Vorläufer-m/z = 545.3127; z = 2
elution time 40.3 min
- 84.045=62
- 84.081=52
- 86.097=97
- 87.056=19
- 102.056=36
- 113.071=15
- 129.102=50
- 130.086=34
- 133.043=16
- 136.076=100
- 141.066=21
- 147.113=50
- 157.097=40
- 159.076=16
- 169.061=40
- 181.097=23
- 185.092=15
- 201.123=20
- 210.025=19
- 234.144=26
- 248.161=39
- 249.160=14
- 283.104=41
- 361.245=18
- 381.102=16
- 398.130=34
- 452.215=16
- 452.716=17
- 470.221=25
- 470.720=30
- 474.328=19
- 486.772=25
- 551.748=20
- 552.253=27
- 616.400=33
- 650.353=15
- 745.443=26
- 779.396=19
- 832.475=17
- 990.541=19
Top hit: VGTSEAALLTK
Probability correct: 99%
Lower-ranked matches: -
Calculated monoisotopic mass: 1088.6077 Da; Precursor error: +2.8 ppm; Explained intensity: 50%; Backbone bonds with an ion: 9 of 10; Protein match: 60S acidic ribosomal protein P0 (PANT1444_LOCUS3952, A0A7S0E6J0); Position in protein: 166-176; Precursor neutral mass: 1088.611 Da
Peak labels:
- imm. E-H2O, 84.045
- imm. K-NH3, 84.081
- imm. L/I, 86.097
- imm. E, 102.056
- a2, 129.102
- y1-NH3, 130.086
- y1, 147.113
- b2, 157.097
- y2, 248.161
- y3, 361.245
- y4, 474.328
- y10-H2O++, 486.772
- y6, 616.400
- y7, 745.443
- y8, 832.475
- y10, 990.541

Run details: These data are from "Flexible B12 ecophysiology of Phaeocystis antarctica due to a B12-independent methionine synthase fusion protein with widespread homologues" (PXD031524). Taxon: Phaeocystis antarctica. The enzyme used for digestion was trypsin. Recorded on Q Exactive.